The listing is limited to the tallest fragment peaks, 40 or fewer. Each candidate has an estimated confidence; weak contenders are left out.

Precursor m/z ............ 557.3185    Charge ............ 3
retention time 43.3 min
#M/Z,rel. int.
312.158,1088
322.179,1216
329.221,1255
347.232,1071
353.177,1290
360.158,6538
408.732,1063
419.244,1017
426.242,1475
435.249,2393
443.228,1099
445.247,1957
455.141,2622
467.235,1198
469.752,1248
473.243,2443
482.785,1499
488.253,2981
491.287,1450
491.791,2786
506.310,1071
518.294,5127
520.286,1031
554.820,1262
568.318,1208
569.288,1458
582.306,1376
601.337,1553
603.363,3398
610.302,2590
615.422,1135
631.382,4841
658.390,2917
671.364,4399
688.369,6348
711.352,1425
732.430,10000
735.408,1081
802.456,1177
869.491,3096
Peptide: SLKPFDLHTIGNSIK, very strong, 99%
PTMs: none; Elemental formula: C76H124N20O22; Monoisotopic mass: 1668.9199 Da; Matched intensity: 68%; Cleavages seen: 8 of 14; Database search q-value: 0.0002; Precursor neutral mass: 1668.934 Da
Interpreted peaks: 329.221 [b3], 347.232 [y3], 360.158 [PFD internal], 426.242 [y8-H2O 2+], 435.249 [y8 2+], 473.243 [PFDL internal], 482.785 [y9-H2O 2+], 488.253 [KPFD internal], 491.791 [y9 2+], 518.294 [y5], 520.286 [b9 2+], 568.318 [b10-NH3 2+], 610.302 [PFDLH internal], 631.382 [y6], 671.364 [y12 2+], 688.369 [b6], 711.352 [PFDLHT internal], 732.430 [y7], 735.408 [y13 2+], 869.491 [y8]

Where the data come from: Sample species: Hordeum vulgare. Conditions of this sample: strain: Morex. The digest was prepared with trypsin. For these measurements the instrument was maXis.